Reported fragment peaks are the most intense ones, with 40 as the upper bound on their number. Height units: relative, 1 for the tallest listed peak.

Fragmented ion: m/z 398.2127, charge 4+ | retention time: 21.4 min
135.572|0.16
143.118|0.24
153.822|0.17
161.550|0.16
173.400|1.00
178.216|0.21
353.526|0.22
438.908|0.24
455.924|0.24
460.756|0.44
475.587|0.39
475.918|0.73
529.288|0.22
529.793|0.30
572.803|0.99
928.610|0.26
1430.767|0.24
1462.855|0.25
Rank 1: FQGISHNYQALRR - probable, 90%
Calculated mass: 1588.8223 Da; Precursor error: -0.4 ppm; Cleavages seen: 4 of 12; Order taken from the database: F1-Q2, G3-I4, N7-R13
Fragment annotation:
135.572|0.16 ?
143.118|0.24 ?
153.822|0.17 ?
161.550|0.16 ?
173.400|1.00 ?
178.216|0.21 ?
353.526|0.22 ?
438.908|0.24 y11+++
455.924|0.24 ?
460.756|0.44 y7++
475.587|0.39 ?
475.918|0.73 ?
529.288|0.22 y8++
529.793|0.30 ?
572.803|0.99 y9++
928.610|0.26 ?
1430.767|0.24 ?
1462.855|0.25 ?

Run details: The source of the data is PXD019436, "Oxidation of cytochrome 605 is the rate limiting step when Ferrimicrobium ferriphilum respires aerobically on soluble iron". organism=Ferrimicrobium acidiphilum DSM 19497. Sample details: run type: fraction series; strain: DSM 19497; material: cells; fraction: basic reverse phase fraction 11. Protease: trypsin. The instrument in this experiment was Orbitrap Fusion; ions were fragmented by HCD.